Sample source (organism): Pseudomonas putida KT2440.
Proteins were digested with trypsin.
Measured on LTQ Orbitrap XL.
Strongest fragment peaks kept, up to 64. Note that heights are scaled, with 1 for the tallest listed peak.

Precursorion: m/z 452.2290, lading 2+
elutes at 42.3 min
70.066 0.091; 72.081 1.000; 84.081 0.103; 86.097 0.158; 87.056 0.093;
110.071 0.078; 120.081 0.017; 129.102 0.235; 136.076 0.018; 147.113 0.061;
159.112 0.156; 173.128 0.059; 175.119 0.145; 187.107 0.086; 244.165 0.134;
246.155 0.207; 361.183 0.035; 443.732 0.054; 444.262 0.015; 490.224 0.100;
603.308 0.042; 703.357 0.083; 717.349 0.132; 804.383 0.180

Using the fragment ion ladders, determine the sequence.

The 2+ precursor ion, m/z 452.2290, has neutral mass 902.443 Da.

y series, reading in from the C-terminus, initial value water plus a proton (19.018):
y1 175.119: +156.101 = R
y2 246.155: +71.036 = A
y3 361.183: +115.028 = D
y4 490.224: +129.041 = E
y5 603.308: +113.084 = L/I
y6 717.349: +114.041 = N
y7 804.383: +87.034 = S
Gap between the last y ion and the whole peptide (MH+): 99.07 = V

The peptide assignment is VSNLEDAR, for which the calculated mass is 902.446 Da. Note that the steps do not separate L from I.

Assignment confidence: confident
Fragment matches:
| m/z | ion |
|---|---|
| 175.12 | y1+ |
| 246.16 | y2+ |
| 361.18 | y3+ |
| 490.22 | y4+ |
| 603.31 | y5+ |
| 717.35 | y6+ |
| 804.38 | y7+ |
| 187.11 | b2+ |
| 159.11 | a2+ |
| 72.08 | imm. V |
| 86.10 | imm. L/I |
| 87.06 | imm. N |